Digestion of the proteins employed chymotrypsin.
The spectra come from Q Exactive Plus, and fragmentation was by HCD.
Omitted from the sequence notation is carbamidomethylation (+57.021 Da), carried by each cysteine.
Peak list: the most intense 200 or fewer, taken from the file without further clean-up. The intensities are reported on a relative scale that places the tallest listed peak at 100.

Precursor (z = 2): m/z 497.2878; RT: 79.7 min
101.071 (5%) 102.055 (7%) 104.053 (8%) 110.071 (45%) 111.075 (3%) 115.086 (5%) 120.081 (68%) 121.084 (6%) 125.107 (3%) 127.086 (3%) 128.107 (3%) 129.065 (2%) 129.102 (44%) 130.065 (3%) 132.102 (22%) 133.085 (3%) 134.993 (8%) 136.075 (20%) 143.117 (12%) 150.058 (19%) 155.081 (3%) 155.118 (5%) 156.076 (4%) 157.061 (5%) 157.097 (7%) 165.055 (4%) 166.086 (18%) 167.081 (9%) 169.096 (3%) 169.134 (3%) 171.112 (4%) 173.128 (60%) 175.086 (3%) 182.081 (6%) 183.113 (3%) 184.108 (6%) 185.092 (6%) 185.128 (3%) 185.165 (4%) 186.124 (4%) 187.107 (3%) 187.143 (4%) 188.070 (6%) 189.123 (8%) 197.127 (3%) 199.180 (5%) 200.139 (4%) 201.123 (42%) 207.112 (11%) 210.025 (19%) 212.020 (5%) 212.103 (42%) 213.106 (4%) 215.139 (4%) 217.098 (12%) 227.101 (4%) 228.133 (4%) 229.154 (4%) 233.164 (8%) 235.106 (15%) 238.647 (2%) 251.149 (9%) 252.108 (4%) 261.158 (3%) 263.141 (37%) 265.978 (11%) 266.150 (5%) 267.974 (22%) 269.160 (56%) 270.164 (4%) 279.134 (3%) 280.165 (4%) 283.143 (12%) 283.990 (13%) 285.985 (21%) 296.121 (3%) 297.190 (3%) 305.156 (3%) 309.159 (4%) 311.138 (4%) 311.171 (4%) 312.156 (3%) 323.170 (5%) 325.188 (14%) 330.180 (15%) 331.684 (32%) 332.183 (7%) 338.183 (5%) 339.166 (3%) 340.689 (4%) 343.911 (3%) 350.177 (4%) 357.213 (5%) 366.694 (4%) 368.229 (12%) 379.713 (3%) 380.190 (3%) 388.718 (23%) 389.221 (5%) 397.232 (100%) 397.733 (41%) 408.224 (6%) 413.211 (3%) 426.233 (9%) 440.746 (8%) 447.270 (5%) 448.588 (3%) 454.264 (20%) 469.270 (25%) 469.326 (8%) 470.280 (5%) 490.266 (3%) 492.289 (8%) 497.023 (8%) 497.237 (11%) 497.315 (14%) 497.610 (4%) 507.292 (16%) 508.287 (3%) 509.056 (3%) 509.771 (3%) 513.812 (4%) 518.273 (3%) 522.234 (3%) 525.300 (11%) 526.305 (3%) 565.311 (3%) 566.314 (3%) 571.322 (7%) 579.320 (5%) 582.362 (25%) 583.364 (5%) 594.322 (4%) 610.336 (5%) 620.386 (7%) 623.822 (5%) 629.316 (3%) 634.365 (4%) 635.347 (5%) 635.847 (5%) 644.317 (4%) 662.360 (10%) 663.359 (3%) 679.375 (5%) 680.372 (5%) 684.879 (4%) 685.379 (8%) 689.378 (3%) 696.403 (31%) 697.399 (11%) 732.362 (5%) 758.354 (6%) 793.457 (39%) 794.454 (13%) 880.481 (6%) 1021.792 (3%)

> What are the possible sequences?
1. ISPNITVHL | 99%

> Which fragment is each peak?
y7(2+)	397.232
a2	173.128
y2	269.160
immonium H	110.071
b2	201.123
y7(2+) 13C	397.733
y7	793.457
y6	696.403
y5	582.362
y7-NH3(2+)	388.718
y1	132.102
b5-H2O	507.292
int(PNI)	325.188
y7 13C	794.454
y3	368.229
b5	525.300
int(PNITVH)	662.360
int(PNIT)	426.233
y2-H2O	251.149
y8(2+)	440.746
y8	880.481
int(TVH)	338.183
y7-NH3(2+) 13C	389.221
y5 13C	583.364
y6-NH3	679.375
b3-H2O	280.165
y2 13C	270.164
b5 13C	526.305
b2-H2O	183.113
int(PNITVH) 13C	663.359
immonium H 13C	111.075

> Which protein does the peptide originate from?
Succinyl-CoA:3-ketoacid coenzyme A transferase 1, mitochondrial (OXCT1, P55809), residues 333 to 341.